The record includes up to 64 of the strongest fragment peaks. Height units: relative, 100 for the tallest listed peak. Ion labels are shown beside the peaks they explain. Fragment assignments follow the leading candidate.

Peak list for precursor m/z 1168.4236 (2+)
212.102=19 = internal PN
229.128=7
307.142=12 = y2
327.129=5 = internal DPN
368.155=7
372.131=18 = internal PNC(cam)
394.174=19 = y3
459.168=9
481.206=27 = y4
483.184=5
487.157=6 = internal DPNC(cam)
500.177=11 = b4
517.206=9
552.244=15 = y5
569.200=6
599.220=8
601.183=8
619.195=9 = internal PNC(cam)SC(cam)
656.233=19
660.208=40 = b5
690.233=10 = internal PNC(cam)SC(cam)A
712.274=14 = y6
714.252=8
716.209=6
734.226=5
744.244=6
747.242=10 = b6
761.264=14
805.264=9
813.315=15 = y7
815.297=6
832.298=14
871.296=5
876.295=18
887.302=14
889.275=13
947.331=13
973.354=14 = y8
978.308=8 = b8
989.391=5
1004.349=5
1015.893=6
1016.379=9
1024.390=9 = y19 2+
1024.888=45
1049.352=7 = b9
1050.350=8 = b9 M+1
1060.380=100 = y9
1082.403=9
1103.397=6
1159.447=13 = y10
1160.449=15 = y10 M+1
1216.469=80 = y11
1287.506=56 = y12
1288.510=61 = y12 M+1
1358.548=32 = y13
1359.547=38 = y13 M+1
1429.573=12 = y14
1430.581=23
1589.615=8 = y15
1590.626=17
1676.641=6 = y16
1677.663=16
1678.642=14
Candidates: {"(ac)-MDPNC(cam)SC(cam)AAAGVSC(cam)TC(cam)ASSC(cam)K": 0.99}
Modified residues: acetylation on the N-terminus, carbamidomethylation on C5, carbamidomethylation on C7, carbamidomethylation on C14, carbamidomethylation on C16 and carbamidomethylation on C20
Theoretical neutral mass: 2334.8466 Da
Matched intensity: 66%
Backbone bonds with an ion: 17 of 20
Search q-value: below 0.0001
Species: Homo sapiens
Residues the ladder does not order: M1-D2, P3-N4, C20-K21

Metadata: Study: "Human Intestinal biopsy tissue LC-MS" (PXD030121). Sample from Homo sapiens. Conditions of this sample: material: colon biopsy tissue; clinical group: severe ulcerative colitis; treatment: none (no infliximab history). Digestion of the proteins employed trypsin. Fragmentation was carried out by HCD, with Orbitrap Exploris 480 as the instrument.